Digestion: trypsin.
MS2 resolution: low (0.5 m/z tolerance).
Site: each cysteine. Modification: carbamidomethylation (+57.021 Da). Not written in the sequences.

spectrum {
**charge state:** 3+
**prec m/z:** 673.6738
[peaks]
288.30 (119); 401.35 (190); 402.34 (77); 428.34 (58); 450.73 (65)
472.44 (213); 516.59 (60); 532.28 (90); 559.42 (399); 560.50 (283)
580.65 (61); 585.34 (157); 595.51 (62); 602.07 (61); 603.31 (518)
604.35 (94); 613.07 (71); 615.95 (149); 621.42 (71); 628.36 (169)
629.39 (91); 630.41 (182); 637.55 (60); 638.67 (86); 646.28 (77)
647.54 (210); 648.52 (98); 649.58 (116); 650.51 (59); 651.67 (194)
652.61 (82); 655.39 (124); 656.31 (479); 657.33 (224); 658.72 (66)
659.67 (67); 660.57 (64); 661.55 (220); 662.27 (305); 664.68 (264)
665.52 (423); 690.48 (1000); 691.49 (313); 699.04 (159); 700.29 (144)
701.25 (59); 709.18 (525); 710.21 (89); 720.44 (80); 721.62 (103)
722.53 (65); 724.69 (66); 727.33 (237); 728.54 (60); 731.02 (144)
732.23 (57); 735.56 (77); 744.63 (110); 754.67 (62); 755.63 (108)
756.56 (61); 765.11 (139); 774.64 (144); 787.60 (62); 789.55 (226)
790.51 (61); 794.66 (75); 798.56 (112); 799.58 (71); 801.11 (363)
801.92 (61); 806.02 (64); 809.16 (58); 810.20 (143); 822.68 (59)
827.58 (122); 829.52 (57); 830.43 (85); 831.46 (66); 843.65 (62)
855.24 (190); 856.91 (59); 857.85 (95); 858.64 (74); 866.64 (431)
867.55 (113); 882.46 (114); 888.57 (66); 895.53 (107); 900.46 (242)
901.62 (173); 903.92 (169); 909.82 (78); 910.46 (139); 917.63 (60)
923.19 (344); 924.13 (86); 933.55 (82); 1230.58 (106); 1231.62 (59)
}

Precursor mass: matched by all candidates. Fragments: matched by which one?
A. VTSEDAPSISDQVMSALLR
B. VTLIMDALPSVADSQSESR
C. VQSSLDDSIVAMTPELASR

The answer is A. The b and y ions that match come to 21 for A, 5 for B and 5 for C.

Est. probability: 0.99
Peak annotations: 288.30 -> y2; 401.35 -> y3; 450.73 -> b9 2+; 472.44 -> y4; 532.28 -> b5; 559.42 -> y5; 585.34 -> b6-H2O; 603.31 -> b6; 604.35 -> b6 M+1; 615.95 -> b12 2+; 656.31 -> b13-H2O 2+; 665.52 -> b13 2+; 690.48 -> y6; 691.49 -> y6 M+1; 700.29 -> b7; 701.25 -> b7 M+1; 709.18 -> y13 2+; 731.02 -> b14 2+; 744.63 -> y14 2+; 774.64 -> b15 2+; 789.55 -> y7; 790.51 -> y7 M+1; 801.11 -> b16-H2O 2+; 810.20 -> b16 2+; 866.64 -> y16 2+ or b17 2+; 882.46 -> b9-H2O; 900.46 -> b9; 901.62 -> b9 M+1; 917.63 -> y8; 923.19 -> b18 2+; 1230.58 -> b12; 1231.62 -> b12 M+1